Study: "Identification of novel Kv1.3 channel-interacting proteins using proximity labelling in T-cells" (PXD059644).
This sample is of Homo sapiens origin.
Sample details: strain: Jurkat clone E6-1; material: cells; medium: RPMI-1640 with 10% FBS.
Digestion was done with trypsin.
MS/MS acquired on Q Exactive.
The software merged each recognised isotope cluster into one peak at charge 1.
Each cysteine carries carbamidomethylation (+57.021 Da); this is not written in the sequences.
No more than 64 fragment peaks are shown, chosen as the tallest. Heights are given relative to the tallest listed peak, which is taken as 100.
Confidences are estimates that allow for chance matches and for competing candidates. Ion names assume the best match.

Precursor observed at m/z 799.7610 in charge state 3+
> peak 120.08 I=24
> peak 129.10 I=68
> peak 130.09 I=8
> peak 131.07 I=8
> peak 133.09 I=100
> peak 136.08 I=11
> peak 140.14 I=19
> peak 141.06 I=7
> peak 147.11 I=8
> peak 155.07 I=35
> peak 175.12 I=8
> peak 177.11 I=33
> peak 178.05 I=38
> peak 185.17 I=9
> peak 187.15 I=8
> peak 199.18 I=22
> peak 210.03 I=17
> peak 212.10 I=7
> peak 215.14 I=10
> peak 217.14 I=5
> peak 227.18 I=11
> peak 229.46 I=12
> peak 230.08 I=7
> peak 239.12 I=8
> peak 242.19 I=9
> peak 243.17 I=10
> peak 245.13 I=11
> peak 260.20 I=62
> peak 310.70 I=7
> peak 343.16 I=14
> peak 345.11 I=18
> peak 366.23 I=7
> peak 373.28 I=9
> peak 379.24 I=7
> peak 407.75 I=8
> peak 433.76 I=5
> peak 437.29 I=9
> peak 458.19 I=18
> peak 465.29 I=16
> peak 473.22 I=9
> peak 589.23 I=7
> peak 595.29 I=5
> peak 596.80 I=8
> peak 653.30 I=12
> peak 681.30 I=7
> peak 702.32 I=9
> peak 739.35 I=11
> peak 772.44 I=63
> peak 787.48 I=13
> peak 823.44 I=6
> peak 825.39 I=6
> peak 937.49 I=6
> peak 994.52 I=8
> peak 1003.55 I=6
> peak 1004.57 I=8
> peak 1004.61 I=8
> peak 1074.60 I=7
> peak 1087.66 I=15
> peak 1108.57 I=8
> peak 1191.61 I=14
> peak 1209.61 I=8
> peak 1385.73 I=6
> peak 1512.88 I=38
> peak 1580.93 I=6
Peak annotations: 129.10 -> y1-H2O+; 260.20 -> y2+; 120.08 -> imm F; 136.08 -> imm Y; 243.17 -> y2-NH3+; 373.28 -> y3+; 242.19 -> y2-H2O+; 130.09 -> y1-NH3+; 147.11 -> y1+; 187.15 -> y3++
Best hit: VTGLDGATYTVLFIGTGDGWLLK (tentative, 60%)
Precursor neutral mass: 2396.261 Da